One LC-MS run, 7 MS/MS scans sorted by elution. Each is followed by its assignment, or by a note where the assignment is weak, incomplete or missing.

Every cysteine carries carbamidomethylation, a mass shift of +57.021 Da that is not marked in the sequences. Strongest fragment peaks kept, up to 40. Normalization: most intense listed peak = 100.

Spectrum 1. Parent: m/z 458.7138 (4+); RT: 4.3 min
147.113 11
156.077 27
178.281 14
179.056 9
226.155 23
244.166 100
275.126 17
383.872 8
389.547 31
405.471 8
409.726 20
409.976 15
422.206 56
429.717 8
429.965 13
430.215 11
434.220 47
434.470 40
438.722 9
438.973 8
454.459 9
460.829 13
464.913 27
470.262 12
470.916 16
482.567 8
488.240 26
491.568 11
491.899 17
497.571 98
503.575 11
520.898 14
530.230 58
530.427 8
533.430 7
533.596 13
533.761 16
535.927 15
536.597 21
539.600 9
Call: none found

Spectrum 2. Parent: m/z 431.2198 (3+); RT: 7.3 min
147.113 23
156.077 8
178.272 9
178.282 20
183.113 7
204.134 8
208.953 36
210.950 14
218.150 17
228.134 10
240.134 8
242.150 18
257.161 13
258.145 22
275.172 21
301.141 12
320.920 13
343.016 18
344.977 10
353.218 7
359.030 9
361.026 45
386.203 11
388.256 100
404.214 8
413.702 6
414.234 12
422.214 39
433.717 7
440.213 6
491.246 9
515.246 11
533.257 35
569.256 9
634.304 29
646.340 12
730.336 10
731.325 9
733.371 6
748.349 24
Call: unidentified

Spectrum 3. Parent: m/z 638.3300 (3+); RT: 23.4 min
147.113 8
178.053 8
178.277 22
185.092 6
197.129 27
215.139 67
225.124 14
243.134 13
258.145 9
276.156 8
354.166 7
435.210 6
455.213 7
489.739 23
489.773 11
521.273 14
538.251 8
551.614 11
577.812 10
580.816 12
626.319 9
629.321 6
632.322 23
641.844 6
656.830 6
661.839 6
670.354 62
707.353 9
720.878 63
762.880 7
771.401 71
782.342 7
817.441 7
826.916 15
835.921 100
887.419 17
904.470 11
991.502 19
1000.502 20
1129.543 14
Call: EIETTGQIMHRAENRK (50%); else ELETTGQIMHRAENRK (50%)
Fragment ions (top candidate): 147.113 is y(1), 215.139 is a(2), 225.124 is b(2)-H2O, 243.134 is b(2), 354.166 is b(3)-H2O, 455.213 is b(4)-H2O, 521.273 is y(8)++, 577.812 is y(9)++, 632.322 is precursor-H2O+++, 641.844 is y(10)++, 661.839 is y(11)-NH3++, 670.354 is y(11)++, 720.878 is y(12)++, 771.401 is y(13)++, 826.916 is y(14)-H2O++, 835.921 is y(14)++

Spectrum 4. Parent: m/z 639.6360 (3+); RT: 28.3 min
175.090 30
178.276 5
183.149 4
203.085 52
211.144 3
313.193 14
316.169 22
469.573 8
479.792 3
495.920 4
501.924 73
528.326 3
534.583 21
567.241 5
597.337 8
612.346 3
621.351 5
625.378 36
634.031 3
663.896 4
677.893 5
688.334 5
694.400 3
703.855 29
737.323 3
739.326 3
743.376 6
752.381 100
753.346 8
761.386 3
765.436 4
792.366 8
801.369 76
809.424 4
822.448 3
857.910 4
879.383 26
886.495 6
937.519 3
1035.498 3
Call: unidentified

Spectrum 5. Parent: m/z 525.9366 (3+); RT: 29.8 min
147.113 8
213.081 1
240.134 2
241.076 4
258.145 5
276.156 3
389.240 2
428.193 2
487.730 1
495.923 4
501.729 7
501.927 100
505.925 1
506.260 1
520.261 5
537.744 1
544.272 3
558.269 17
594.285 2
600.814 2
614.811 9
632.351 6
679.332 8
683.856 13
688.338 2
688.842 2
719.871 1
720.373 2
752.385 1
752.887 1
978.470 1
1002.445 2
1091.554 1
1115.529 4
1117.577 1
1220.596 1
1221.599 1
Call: NVKFPDEDEILEK (80%)
Fragment ions: 147.113 is y(1), 258.145 is y(2)-H2O, 276.156 is y(2), 389.240 is y(3), 520.261 is precursor-NH3+++, 537.744 is b(9)++, 594.285 is b(10)++

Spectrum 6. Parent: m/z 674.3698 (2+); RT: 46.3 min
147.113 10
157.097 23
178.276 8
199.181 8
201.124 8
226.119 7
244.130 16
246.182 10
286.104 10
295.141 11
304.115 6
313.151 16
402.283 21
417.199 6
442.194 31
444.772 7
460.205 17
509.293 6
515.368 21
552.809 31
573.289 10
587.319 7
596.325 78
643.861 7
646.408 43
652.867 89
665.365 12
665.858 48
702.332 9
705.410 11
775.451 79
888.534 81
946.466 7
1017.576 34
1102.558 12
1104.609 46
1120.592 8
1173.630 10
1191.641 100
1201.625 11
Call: unidentified

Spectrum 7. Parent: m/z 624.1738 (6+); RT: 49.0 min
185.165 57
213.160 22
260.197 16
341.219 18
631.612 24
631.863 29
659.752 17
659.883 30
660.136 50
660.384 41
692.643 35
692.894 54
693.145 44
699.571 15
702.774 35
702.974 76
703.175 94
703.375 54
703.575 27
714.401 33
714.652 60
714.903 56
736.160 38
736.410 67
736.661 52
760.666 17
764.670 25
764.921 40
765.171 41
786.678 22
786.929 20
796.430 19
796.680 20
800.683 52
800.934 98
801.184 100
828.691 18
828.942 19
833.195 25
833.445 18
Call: no reliable match

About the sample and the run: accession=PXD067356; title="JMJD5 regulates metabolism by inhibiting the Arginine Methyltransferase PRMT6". Species listed for the study: Homo sapiens and Mus musculus. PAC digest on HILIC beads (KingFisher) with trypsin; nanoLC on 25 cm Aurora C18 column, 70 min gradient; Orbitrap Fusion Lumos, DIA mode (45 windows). Experimental condition: genotype: JMJD5 wild type. Digested with trypsin. Fragmentation by HCD; spectra measured on Orbitrap Fusion Lumos.